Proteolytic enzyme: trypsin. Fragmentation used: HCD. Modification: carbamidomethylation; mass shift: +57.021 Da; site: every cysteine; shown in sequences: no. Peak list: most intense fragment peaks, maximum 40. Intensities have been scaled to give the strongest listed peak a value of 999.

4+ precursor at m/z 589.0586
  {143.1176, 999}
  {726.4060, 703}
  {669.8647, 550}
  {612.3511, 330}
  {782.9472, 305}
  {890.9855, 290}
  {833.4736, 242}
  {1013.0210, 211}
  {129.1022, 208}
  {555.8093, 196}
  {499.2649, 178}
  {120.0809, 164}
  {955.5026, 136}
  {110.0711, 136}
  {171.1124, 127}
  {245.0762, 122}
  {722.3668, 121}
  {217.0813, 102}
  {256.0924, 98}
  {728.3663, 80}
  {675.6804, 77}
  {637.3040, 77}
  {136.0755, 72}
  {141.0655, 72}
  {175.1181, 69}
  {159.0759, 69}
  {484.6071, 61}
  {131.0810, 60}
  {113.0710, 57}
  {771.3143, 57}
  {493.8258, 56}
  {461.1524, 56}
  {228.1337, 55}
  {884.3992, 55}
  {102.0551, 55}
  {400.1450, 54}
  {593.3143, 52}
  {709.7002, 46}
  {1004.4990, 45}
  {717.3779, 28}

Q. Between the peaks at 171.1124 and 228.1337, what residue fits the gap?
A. The separation is 57.0213, consistent with glycine (G) at residue mass 57.0215.

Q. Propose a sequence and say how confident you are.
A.
  GLGTDEDTIIDIITHRSNVQR | almost certain, 99%

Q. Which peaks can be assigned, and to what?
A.
mz,ion
102.0551,imm E
110.0711,imm H
131.0810,internal GT-CO
141.0655,internal GT-H2O
143.1176,a2
159.0759,internal GT
171.1124,b2
175.1181,y1
217.0813,internal TD
228.1337,b3
245.0762,internal DE
461.1524,internal TDED
484.6071,y12^3+
499.2649,y8^2+
555.8093,y9^2+
612.3511,y10^2+
669.8647,y11^2+
675.6804,y17^3+
726.4060,y12^2+
728.3663,y19^3+
771.3143,b8-H2O
782.9472,y13^2+
833.4736,y14^2+
884.3992,b9-H2O
890.9855,y15^2+
955.5026,y16^2+
1004.4990,y17-NH3^2+
1013.0210,y17^2+

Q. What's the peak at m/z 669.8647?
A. The signal at m/z 669.8647 is annotated y11^2+: the last 11 residues (DIITHRSNVQR), charge 2+.

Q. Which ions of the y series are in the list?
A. y1, y8, y9, y10, y11, y12, y13, y14, y15, y16, y17 and y19.

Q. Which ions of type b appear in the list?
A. b2 and b3.